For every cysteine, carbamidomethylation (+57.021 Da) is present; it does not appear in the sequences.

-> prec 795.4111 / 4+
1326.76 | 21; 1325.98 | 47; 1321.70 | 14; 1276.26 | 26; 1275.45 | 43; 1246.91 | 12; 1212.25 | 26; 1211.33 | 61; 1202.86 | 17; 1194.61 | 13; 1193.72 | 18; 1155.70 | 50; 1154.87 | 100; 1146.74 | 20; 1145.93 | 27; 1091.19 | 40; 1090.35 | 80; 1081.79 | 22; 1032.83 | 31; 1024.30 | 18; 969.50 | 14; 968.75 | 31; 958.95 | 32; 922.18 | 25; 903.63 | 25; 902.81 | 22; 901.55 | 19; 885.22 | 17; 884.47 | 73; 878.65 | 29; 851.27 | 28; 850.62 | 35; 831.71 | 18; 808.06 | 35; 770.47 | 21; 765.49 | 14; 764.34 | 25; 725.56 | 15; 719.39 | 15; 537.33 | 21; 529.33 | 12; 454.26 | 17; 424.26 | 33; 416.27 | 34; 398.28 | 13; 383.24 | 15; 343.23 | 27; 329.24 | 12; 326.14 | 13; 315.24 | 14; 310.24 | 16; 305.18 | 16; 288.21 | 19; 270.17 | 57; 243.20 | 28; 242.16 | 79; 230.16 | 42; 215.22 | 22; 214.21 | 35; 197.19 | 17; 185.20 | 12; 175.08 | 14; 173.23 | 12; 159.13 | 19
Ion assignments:
mz,ion
310.24,y2 +YK
424.26,y3 +N
537.33,y4 +I
764.34,y6 +NI
901.55,y7 +H
1193.72,y9 +YE
1321.70,y10 +Q
725.56,y11^2 +K
902.81,y14^2 +NQL
968.75,y15^2 +M
1032.83,y16^2 +Q
1090.35,y17^2 +D
1154.87,y18^2 +E
1211.33,y19^2 +L
808.06,y19^3
1246.91,y20^2 +A
831.71,y20^3
1275.45,y21^2 +G
850.62,y21^3
1325.98,y22^2 +T
922.18,y23^3 +I
175.08,b2 +SS
288.21,b3 +I
416.27,b4 +Q
529.33,b5 +I
270.17,b3-H2O
398.28,b4-H2O
884.47,y22^3 or y7-NH3
765.49,y6 isotope
1194.61,y9 isotope
Peptide: SSIQITGALEDQMNQLKQYEHNIINYK
Confidence in the match: 90%
Modifications: none
Chemical formula: C138H220N38O46S
Matched intensity: 53%
Protein match: Alpha-actinin-2 (ACTN2, P35609)
Precursor neutral mass: 3177.615 Da
Order not fixed by the main ion series: N14-L16, Y19-E20, N22-I23, Y26-K27

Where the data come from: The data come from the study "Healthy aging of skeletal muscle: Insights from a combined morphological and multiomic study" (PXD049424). Organism: Homo sapiens. Recorded for this sample: material: skeletal muscle biopsy; clinical group: healthy (no neuromuscular disorder); extract: whole tissue protein lysate, tryptic digest. The digesting enzyme was trypsin. Spectra were recorded on Orbitrap Fusion Lumos using HCD fragmentation. Expect fragment mass errors of up to 0.5 m/z.